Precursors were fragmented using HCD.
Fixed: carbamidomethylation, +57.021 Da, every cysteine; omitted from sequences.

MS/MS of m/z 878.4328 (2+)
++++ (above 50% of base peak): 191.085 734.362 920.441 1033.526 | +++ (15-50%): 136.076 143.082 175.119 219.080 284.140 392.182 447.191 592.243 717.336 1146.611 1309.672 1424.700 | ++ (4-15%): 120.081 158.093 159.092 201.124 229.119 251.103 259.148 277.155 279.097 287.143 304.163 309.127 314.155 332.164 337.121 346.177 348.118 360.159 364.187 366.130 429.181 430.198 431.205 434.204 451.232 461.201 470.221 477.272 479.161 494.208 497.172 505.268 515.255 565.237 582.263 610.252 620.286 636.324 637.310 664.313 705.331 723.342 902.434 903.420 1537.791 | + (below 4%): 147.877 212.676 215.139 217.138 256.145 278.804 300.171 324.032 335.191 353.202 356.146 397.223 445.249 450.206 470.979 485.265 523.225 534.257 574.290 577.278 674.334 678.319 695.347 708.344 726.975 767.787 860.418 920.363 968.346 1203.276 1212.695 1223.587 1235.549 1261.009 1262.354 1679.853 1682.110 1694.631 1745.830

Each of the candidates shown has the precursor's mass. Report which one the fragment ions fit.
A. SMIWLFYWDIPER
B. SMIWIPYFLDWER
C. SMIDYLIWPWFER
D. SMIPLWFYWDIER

C = SMIDYLIWPWFER. b and y ions with a match: 6 for A, 6 for B, 16 for C and 6 for D.

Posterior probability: 0.98
Ion assignments: 920.441 [y6+] | 734.362 [y5+] | 1033.526 [y7+] | 191.085 [a2+] | 219.080 [b2+] | 1146.611 [y8+] | 1424.700 [y10+] | 392.182 [internal IDY] | 175.119 [y1+] | 447.191 [b4+] | 717.336 [y5-NH3+] | 1309.672 [y9+] | 592.243 [b5-H2O+] | 136.076 [Y immonium] | 284.140 [internal WP] | 903.420 [y6-NH3+] | 279.097 [internal DY] | 159.092 [W immonium] | 229.119 [internal ID] | 1537.791 [y11+] | 902.434 [y6-H2O+] | 429.181 [b4-H2O+] | 332.164 [b3+] | 610.252 [b5+] | 360.159 [internal MID] | 431.205 [internal PWF] | 434.204 [y3-NH3+] | 637.310 [y4+] | 277.155 [internal YL] | 723.342 [b6+] | 582.263 [a5+] | 705.331 [b6-H2O+] | 314.155 [b3-H2O+] | 304.163 [y2+] | 251.103 [internal DY-CO] | 451.232 [y3+] | 470.221 [internal WPW] | 505.268 [internal IDYL] | 201.124 [internal ID-CO] | 120.081 [F immonium] | 158.093 [y1-NH3+] | 620.286 [y4-NH3+] | 256.145 [internal WP-CO] | 300.171 [internal IW] | 397.223 [internal IWP] | 523.225 [internal MIDY] | 695.347 [a6+]